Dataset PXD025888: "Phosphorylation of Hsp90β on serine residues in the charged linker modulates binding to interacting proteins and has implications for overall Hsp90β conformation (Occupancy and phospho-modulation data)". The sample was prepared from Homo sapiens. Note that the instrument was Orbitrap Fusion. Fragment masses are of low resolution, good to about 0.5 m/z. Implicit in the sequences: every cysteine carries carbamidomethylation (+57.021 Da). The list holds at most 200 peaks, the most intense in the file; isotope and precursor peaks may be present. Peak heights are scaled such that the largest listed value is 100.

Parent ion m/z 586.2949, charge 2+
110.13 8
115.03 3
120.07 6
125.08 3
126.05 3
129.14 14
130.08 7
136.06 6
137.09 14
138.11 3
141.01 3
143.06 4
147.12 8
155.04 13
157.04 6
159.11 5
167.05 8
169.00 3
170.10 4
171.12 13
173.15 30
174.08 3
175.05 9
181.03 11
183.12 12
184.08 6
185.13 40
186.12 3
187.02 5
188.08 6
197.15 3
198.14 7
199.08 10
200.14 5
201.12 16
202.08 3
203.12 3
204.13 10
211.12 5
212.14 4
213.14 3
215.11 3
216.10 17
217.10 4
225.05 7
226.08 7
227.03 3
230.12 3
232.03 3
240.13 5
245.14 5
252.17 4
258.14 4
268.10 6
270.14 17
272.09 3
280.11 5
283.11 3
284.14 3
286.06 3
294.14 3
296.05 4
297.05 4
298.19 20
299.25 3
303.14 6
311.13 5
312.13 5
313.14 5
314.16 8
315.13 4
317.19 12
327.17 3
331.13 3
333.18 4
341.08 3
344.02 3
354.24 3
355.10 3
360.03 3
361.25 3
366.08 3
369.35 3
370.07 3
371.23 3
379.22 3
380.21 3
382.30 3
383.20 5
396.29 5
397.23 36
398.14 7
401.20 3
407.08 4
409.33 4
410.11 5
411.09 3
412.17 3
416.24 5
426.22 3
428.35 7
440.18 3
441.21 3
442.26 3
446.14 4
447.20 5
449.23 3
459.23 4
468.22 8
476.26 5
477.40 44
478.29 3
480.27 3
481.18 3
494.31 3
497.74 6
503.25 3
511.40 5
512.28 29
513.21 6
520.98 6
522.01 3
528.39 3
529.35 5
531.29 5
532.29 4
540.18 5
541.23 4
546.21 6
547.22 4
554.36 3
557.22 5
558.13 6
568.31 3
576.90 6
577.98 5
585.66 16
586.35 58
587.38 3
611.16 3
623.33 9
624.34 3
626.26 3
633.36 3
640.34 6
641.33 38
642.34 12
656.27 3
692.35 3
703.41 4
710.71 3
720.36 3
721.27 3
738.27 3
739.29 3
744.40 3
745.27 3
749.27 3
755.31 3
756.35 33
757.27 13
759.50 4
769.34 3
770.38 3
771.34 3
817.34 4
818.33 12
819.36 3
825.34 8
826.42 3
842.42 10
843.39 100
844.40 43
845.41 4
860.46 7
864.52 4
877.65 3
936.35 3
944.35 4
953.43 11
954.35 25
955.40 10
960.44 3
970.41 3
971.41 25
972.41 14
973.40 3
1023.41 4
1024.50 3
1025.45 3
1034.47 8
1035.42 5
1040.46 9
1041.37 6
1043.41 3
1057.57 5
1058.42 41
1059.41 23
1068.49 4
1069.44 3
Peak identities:
m/z 185.13: y1 +R(+10.01)
m/z 298.19: y2 +I
m/z 397.23: y3 +V
m/z 512.28: y4 +D
m/z 641.33: y5 +E
m/z 756.35: y6 +D
m/z 843.39: y7 +S
m/z 971.41: y8 +Q
m/z 1058.42: y9 +S
m/z 201.12: b2 +LS
m/z 416.24: b4 +QS
m/z 531.29: b5 +D
m/z 623.33: y5-H2O
m/z 953.43: y8-H2O
m/z 954.35: y8-NH3
m/z 477.40: y8-H2O^2+
m/z 1040.46: y9-H2O
m/z 183.12: b2-H2O
m/z 311.13: b3-H2O
m/z 970.41: b9-NH3
m/z 173.15: a2
m/z 642.34: y5 M+1
m/z 844.40: y7 M+1
m/z 955.40: y8-NH3 M+1
m/z 972.41: y8 M+1
m/z 1059.41: y9 M+1
Candidate peptides:
* LSQSDEDVIR(+10.01), probability 0.99
Molecular formula: C41[13C]6H80N10[15N]4O20
Monoisotopic mass: 1170.5756 Da
Precursor mass error: -0.3 ppm
Explained intensity: 42%
Cleavages seen: 9 of 9
Organism: Homo sapiens
Order taken from the database: none